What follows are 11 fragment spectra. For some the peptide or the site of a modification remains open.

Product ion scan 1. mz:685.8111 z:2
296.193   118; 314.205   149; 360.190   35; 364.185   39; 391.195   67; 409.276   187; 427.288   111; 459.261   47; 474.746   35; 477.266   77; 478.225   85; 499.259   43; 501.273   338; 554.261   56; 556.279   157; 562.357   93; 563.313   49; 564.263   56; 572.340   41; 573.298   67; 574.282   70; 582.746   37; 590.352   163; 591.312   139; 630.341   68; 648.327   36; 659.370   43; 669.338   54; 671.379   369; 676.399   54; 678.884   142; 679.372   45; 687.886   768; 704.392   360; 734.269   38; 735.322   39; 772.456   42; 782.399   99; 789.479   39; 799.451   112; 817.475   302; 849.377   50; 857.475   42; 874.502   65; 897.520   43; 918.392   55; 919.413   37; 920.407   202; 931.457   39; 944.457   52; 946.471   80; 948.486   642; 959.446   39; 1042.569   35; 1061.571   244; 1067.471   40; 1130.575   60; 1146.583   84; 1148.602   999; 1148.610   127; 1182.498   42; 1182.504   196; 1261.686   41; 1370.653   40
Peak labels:
564.263 b5
735.322 b8 +GGG
849.377 b9 +N
920.407 b10 +A
1067.471 b11 +F
1182.504 b12 +D
360.190 b3-H2O
Top candidate: YTLADGGGNAFDVA
Certainty: moderate, 80%
Other contenders: other - very low, 20%

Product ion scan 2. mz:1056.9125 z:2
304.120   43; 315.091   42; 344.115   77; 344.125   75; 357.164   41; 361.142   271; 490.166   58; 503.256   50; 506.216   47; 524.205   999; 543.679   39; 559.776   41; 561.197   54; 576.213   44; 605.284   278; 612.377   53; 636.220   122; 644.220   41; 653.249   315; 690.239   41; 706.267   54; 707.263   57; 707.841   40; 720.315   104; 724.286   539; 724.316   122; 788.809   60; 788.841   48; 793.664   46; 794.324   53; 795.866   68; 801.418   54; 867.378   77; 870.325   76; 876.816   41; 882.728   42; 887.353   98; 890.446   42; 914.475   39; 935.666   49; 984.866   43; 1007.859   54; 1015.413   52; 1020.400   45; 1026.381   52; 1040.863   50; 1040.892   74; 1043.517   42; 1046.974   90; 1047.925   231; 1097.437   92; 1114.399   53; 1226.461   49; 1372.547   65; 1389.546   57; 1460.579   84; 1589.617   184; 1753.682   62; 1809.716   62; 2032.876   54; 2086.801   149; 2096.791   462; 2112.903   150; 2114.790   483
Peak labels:
304.120 y3 +NNG
361.142 y4 +G
524.205 y5 +Y
653.249 y6 +E
724.286 y7 +A
887.353 y8 +Y
506.216 b5
605.284 b6 +V
720.315 b7 +D
867.378 b8 +F
1097.437 b10 +DD
1226.461 b11 +E
1389.546 b12 +Y
1460.579 b13 +A
1589.617 b14 +E
1809.716 b16 +YG
344.125 y4-NH3
636.220 y6-NH3
706.267 y7-H2O
707.263 y7-NH3
870.325 y8-NH3
1114.399 y10-NH3
1047.925 p-H2O^2+
Top candidate: YGLDGVDFDDEYAEYGNNG
Certainty: very high, 99%

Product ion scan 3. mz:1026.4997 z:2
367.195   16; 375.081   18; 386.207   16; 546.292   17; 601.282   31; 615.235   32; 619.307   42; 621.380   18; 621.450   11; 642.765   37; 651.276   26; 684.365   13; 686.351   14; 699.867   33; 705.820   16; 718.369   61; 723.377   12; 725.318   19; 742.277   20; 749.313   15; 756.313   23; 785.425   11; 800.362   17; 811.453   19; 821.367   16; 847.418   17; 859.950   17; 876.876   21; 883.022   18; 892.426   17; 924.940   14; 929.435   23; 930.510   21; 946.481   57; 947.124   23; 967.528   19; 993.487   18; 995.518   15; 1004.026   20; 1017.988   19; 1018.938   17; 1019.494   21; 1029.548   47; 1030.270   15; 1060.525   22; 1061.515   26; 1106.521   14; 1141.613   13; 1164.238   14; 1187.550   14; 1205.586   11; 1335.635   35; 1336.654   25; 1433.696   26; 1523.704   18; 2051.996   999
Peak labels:
1106.521 y10
1205.586 y11 +V
1433.696 y13 +VE
619.307 b6
718.369 b7 +V
847.418 b8 +E
946.481 b9 +V
1060.525 b10 +N
367.195 b4-H2O
1017.988 p-NH3^2+
2051.996 p
Top candidate: PTSVAYVEVNNNSM(ox)LNVGK
Certainty: high, 90%

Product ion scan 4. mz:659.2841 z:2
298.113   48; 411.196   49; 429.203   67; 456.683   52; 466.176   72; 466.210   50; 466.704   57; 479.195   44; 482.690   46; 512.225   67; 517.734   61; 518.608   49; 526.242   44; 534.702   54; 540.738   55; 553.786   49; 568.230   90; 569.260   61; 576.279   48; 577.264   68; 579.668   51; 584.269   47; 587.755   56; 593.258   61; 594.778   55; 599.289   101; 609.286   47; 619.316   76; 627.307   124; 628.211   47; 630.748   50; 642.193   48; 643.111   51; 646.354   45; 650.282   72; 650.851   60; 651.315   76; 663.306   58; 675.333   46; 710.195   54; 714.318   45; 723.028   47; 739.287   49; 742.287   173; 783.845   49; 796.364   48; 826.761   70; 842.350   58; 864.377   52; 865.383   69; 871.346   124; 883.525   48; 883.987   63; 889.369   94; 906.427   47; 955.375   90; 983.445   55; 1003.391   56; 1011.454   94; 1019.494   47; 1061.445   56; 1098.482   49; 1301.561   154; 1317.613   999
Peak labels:
568.230 y7
742.287 y9 +SS
889.369 y10 +F
1003.391 y12 +GG
429.203 b6
576.279 b7 +F
663.306 b8 +S
864.377 b11 +SGG
1011.454 b12 +F
1098.482 b13 +S
871.346 y10-H2O
411.196 b6-H2O
650.282 p-H2O^2+
Top candidate: GSLGGGFSSGGFSGGS
Certainty: high, 90%

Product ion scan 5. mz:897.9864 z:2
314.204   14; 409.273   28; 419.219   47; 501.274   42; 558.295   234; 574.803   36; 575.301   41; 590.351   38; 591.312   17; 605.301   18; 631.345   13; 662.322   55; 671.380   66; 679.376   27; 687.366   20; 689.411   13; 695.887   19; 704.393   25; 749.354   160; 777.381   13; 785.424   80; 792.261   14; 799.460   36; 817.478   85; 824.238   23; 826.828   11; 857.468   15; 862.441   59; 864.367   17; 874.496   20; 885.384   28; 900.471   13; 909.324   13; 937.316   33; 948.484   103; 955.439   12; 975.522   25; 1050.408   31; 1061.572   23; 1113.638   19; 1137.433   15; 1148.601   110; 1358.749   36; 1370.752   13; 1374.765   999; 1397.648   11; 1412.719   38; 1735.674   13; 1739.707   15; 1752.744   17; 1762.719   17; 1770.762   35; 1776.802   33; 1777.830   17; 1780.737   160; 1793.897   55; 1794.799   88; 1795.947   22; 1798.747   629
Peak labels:
314.204 b3 +IIS
590.351 b5 +LY
704.393 b6 +N
817.478 b7 +I
874.496 b8 +G
409.273 b4-H2O
687.366 b6-NH3
799.460 b7-H2O
857.468 b8-NH3
Top candidate: IISLYNIGPAASRLSYG
Certainty: high, 85%
Other contenders: other - very low, 15%

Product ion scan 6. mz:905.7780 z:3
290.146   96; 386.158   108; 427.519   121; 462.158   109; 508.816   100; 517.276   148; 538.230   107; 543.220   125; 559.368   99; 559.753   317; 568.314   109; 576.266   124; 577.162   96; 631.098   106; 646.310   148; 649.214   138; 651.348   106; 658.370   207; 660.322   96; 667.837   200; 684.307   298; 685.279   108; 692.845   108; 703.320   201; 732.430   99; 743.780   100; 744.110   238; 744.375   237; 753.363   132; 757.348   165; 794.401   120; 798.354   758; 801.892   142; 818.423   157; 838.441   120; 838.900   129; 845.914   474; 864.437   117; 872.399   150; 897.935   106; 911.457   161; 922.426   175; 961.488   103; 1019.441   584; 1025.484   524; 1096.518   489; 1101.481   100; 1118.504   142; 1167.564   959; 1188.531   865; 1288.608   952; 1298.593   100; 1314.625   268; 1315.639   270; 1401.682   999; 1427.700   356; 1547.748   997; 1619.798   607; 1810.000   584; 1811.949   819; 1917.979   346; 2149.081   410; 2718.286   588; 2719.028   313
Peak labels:
684.307 y6
798.354 y7 +N
911.457 y8 +I
1025.484 y9 +N
1096.518 y10 +A
1167.564 y11 +A
1314.625 y12 +F
1427.700 y13 +I
1811.949 y17
757.348 b9
1019.441 b11 +FD
1118.504 b12 +V
1288.608 b14 +AV
1401.682 b15 +I
1619.798 b17 +FA
1917.979 b20 +ANI
897.935 y17-NH3^2+
1101.481 b12-NH3
290.146 internal-FAA
1315.639 y12 isotope
Top candidate: TLADGGGNAFDVAVIFAANINYDTGTK
Certainty: high, 90%

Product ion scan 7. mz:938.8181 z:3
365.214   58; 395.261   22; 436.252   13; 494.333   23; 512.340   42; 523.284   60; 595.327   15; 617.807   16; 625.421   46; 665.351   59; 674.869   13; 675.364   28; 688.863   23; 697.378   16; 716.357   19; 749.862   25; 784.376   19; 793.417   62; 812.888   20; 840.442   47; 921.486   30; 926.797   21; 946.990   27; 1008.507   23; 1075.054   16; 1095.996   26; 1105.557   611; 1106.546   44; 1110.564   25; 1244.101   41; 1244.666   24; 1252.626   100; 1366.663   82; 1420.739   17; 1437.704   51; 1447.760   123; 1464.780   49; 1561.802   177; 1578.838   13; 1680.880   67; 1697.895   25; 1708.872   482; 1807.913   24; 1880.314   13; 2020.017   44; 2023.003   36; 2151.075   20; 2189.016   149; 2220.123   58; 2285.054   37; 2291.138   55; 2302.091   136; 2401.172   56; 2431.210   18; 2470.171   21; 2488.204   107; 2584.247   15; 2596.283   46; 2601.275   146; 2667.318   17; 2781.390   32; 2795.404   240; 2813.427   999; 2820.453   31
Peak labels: no assignments
Top candidate: no confident match

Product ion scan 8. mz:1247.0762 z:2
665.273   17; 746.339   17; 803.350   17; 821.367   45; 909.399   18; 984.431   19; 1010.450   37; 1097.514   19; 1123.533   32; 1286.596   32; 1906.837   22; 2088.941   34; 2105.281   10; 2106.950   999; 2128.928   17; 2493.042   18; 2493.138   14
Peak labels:
665.273 b6
821.367 b8 +GV
984.431 b9 +Y
1097.514 b10 +L
2088.941 b19
803.350 b8-H2O
2493.138 p
Top candidate: TVDEGYGVYLTYNLDGGDRTADV
Certainty: low, 60%
Other contenders: other - low, 40%

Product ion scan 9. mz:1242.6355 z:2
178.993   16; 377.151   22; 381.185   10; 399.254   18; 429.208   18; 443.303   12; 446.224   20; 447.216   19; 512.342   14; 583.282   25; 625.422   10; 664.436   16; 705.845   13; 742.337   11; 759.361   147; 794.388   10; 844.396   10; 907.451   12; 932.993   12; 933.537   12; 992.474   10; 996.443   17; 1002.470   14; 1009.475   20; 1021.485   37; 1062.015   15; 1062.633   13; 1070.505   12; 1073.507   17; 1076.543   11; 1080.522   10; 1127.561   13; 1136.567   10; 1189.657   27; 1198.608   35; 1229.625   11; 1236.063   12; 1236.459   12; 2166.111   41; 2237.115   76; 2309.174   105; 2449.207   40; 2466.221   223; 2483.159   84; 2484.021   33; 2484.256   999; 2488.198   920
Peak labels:
447.216 y5
759.361 y8 +PSQ
1136.567 y23^2+
512.342 b5
625.422 b6 +L
933.537 b9 +GNH
1189.657 b12 +QGA
2166.111 b21
2237.115 b22 +A
429.208 y5-H2O
742.337 y8-NH3
1002.470 y10-H2O
1073.507 y11-H2O
1127.561 y23-H2O^2+
664.436 b7-H2O
2484.256 p
Top candidate: VLLSVLGNHQGAGFANFPSQQAASA
Certainty: high, 90%

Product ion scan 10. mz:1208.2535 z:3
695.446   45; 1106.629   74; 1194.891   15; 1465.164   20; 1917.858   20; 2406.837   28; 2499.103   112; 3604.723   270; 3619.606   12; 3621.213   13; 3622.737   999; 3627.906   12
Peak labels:
695.446 y7
1917.858 b17
2499.103 b22
3622.737 p
Top candidate: LSYGGVDVSDKFDYAWNPYYGTW(ox)QVPGIALPK
Certainty: very low, 30%
Other contenders: other - moderate, 70%

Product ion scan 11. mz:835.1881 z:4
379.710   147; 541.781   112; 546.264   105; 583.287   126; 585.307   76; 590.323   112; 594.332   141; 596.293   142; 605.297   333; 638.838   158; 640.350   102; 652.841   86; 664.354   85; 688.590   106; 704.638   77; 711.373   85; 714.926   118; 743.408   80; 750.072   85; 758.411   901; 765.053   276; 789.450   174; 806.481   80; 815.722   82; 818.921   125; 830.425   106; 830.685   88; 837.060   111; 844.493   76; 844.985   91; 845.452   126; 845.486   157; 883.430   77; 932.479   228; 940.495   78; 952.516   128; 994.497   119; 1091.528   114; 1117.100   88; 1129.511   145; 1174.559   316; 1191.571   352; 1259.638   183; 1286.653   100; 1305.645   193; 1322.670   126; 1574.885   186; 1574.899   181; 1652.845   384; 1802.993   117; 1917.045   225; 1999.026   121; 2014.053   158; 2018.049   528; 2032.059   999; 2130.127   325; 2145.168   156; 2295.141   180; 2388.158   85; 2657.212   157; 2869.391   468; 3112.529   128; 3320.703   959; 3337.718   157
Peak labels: no assignments
Top candidate: no reliable match

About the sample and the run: The digest was prepared with trypsin. The peptide ions were fragmented by CID; the mass spectrometer was timsTOF Pro.